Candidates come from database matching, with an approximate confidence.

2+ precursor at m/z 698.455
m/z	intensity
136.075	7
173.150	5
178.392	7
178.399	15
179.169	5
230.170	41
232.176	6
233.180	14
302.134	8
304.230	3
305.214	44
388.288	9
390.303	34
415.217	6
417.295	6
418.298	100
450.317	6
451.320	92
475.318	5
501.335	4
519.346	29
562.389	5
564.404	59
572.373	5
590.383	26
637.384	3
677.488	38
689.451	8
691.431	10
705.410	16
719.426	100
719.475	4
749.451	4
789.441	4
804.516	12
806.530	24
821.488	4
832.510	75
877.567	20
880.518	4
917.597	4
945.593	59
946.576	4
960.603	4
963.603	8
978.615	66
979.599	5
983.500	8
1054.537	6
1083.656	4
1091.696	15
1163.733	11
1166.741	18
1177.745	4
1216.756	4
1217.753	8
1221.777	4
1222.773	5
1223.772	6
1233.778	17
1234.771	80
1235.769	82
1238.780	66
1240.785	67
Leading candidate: (tmtpro)-ITAEILK(tmtpro) (prob. 0.65) / (tmtpro)-ITAELLK(tmtpro) (prob. 0.30) / (tmtpro)-LTAELLK(tmtpro) (prob. 0.05)
Fragment ions for the first candidate:
  302.134 int. TAE
  305.214 tag ion
  390.303 a1
  415.217 int. TAEI
  418.298 b1
  451.320 y1
  501.335 b2-H2O
  519.346 b2
  562.389 a3
  564.404 y2
  572.373 b3-H2O
  590.383 b3
  677.488 y3
  689.451 precursor-H2O^2
  691.431 a4
  719.426 b4
  804.516 a5
  806.530 y4
  832.510 b5
  877.567 y5
  917.597 a6
  945.593 b6
  960.603 y6-H2O
  978.615 y6

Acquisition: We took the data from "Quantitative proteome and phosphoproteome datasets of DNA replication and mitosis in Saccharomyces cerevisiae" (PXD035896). Biological source: Saccharomyces cerevisiae. Sample conditions: strain: W303; material: cells; genotype: wild type; medium: YEPD (yeast extract, peptone, glucose); method: TMT isobaric labelling. Digestion of the proteins employed trypsin. MS2 fragmentation method: HCD.